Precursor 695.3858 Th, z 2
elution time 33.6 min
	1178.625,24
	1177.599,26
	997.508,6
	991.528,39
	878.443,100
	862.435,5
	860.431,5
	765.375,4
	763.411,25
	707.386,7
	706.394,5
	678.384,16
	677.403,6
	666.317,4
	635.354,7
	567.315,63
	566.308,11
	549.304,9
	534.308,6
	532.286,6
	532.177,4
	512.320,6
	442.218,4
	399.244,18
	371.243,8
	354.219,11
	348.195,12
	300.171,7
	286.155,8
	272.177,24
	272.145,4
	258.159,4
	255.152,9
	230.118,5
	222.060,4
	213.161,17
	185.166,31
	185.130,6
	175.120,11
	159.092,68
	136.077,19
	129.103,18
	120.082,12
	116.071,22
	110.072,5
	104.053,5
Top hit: IVWLN[Deamidated]GATYPVR
Match probability: 99%
Runners-up: none
Calculated mass: 1388.7452 Da
Explained intensity: 62%
Bond coverage: 9 of 11
Measured neutral mass: 1388.757 Da
Stretches of unproven order: I1-V2, P10-V11
Peak annotations:
m/z 175.120: y1
m/z 371.243: y3
m/z 534.308: y4
m/z 635.354: y5
m/z 706.394: y6
m/z 763.411: y7
m/z 878.443: y8
m/z 991.528: y9
m/z 1177.599: y10
m/z 213.161: b2
m/z 399.244: b3
m/z 512.320: b4
m/z 354.219: y3-NH3
m/z 860.431: y8-H2O
m/z 185.166: a2
m/z 272.177: int. WL-CO
m/z 286.155: int. VW
m/z 300.171: int. WL
m/z 136.077: Y immonium
m/z 159.092: W immonium

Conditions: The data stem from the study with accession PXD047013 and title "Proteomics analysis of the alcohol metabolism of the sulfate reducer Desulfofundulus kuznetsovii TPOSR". The origin of the sample is Desulfofundulus sp. TPOSR. For digestion, trypsin was used. For these measurements the instrument was Orbitrap Exploris 480 and fragmentation was done by HCD.